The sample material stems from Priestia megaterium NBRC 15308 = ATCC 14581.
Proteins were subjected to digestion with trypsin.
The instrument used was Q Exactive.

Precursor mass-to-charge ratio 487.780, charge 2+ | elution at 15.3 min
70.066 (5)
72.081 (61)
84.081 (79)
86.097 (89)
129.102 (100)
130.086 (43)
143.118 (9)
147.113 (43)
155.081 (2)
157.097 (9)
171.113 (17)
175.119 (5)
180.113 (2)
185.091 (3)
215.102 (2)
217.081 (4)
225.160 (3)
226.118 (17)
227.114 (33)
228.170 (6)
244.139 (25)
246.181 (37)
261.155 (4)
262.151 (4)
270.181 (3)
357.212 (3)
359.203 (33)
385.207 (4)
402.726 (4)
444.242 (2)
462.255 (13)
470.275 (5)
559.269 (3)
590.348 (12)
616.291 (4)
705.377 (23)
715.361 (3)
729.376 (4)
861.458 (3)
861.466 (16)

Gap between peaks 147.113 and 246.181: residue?
Taking the difference yields 99.068, in agreement with valine (V), residue mass 99.068.

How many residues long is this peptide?
The peptide is 9 residues long.

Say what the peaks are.
  147.113 y1 +K
  246.181 y2 +V
  462.255 y4 +SE
  590.348 y5 +K
  705.377 y6 +D
  402.726 y7++ +V
  861.466 y8 +G
  171.113 b2 +LG
  270.181 b3 +V
  385.207 b4 +D
  729.376 b7 +KSE
  129.102 y1-H2O
  130.086 y1-NH3
  228.170 y2-H2O
  357.212 y3-H2O
  444.242 y4-H2O
  143.118 a2
  157.097 internal GV
  215.102 internal VD
  217.081 internal SE
  72.081 immonium V
  84.081 immonium K-NH3
  86.097 immonium L/I

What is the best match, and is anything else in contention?
1. LGVDKSEVK, 99%

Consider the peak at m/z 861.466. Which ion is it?
The ion at m/z 861.466 is y8, corresponding to the last 8 residues (GVDKSEVK), charge 1+.

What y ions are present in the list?
y1, y2, y4, y5, y6, y7 and y8.

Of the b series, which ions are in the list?
b2, b3, b4 and b7.